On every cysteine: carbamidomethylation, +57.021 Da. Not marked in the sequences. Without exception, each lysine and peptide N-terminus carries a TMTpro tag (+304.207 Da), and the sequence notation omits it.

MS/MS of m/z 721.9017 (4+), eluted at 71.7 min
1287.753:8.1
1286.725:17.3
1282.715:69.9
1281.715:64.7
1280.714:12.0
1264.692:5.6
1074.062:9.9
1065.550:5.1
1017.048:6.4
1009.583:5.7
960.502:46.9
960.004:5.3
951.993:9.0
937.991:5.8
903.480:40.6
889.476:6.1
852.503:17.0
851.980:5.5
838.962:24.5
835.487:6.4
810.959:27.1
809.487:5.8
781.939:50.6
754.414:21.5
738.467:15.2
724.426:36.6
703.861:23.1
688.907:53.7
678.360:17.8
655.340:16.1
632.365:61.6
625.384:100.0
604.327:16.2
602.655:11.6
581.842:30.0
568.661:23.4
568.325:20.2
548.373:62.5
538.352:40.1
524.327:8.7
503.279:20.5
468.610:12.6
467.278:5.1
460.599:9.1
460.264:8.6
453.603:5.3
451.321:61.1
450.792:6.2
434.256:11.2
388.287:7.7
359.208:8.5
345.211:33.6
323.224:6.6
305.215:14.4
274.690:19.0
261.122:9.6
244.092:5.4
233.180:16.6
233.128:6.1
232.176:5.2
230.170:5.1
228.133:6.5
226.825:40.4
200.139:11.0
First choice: YKFDTIADNENLNISSK 99%
Mods: only the fixed ones
Chemical formula: C110[13C]21H209N25[15N]6O40
Monoisotopic mass: 2883.5800 Da
Error: -0.8 ppm
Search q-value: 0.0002
Ions assigned: 451.32 (y1+), 538.35 (y2+), 625.38 (y3+), 738.47 (y4+), 852.50 (y5+), 450.79 (b2++), 524.33 (b3++), 581.84 (b4++), 632.37 (b5++), 688.91 (b6++), 724.43 (b7++), 781.94 (b8++), 838.96 (b9++), 903.48 (b10++), 960.50 (b11++), 1017.05 (b12++), 1074.06 (b13++), 835.49 (y5-NH3+), 951.99 (b11-NH3++), 1065.55 (b13-NH3++), 200.14 (internal-NL-CO), 228.13 (internal-NL), 244.09 (internal-NE), 305.22 (intact tag)

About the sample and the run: Proteolytic enzyme: trypsin. Mass spectrometer: Orbitrap Fusion Lumos.